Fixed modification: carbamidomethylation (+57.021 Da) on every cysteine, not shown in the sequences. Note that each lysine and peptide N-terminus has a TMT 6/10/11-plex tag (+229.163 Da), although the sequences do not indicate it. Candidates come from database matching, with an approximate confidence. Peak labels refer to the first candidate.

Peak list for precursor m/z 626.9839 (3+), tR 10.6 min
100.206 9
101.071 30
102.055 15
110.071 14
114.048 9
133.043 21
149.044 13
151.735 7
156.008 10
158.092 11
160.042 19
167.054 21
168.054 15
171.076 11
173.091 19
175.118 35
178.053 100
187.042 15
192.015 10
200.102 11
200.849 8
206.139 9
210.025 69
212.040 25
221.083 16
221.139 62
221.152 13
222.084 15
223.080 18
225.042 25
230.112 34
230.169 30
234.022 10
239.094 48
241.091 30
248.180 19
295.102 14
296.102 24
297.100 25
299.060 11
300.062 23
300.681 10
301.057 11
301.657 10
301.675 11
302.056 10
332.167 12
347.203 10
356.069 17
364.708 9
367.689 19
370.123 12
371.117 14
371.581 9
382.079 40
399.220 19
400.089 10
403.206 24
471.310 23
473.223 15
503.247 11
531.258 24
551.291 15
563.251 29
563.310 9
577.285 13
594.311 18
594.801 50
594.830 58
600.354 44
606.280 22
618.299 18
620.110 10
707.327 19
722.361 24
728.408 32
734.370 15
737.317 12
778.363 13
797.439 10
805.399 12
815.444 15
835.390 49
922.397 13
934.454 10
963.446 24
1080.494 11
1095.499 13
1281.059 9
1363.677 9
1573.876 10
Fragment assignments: y1 +R = 175.118 | y5 = 606.280 | y6 +T = 707.327 | y7 +A = 778.363 | y8 +G = 835.390 | y9 +Q = 963.446 | b2 +QI = 471.310 | b3 +E = 600.354 | b4 +Q = 728.408 | b5 +S = 815.444 | y1-NH3 = 158.092 | y9-H2O^2 = 473.223 | b5-H2O = 797.439 | imm. Q = 101.071 | imm. E = 102.055 | intact tag = 230.169
Top candidate: QIEQSTQGATSQSER (confidence 0.99)
Modified residues: only the fixed ones
Monoisotopic mass: 1877.9282 Da
Matched intensity: 21%
Residues whose order the peaks leave open: Q1-I2, S11-E14

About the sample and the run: Derived from Oceanidesulfovibrio marinus. Sample details: run type: fraction series; strain: CS1; material: cells. The protease here was trypsin. Fragmentation was carried out by HCD, with Q Exactive Plus as the instrument.